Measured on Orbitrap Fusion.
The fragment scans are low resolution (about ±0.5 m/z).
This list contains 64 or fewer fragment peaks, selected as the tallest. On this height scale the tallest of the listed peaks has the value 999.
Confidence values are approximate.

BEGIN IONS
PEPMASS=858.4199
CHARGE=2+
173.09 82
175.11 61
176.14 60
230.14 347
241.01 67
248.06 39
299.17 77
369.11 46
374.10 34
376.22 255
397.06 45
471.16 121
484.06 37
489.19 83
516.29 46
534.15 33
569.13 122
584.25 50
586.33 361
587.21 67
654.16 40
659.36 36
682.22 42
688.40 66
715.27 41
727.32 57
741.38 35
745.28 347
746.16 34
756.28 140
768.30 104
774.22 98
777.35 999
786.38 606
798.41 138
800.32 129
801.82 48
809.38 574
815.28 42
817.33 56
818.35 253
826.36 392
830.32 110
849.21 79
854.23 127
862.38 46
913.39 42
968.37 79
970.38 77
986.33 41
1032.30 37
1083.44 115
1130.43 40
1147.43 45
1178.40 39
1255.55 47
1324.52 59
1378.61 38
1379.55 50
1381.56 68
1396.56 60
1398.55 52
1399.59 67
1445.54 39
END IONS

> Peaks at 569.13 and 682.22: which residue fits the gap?
The gap equals 113.09 and corresponds to leucine or isoleucine (L/I), which has a residue mass of 113.08.

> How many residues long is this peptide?
Residue count: 11.

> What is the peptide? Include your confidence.
[TMT6plex]-S[Phospho]GDLGDM[Oxidation]EPLK[TMT6plex]
Certainty: confident, 99%

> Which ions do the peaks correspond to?
369.11 = a1 | 376.22 = y1 | 397.06 = b1 | 471.16 = b3-H3PO4 | 489.19 = y2 or y6++ | 569.13 = b3 | 584.25 = b4-H3PO4 | 586.33 = y3 | 587.21 = y3 M+1 | 654.16 = a4 | 682.22 = b4 | 715.27 = y4 | 756.28 = b6-H3PO4 | 809.38 = prec-H3PO4++ | 854.23 = b6 | 862.38 = y5 | 1032.30 = b8-H3PO4 | 1130.43 = b8

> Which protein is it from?
Catenin delta-1 (CTNND1, O60716), residues 920 to 930.

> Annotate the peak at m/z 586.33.
Peak m/z 586.33 -> y3: the last 3 residues (PLK), charge 1+.

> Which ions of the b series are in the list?
b1, b3, b4, b6 and b8.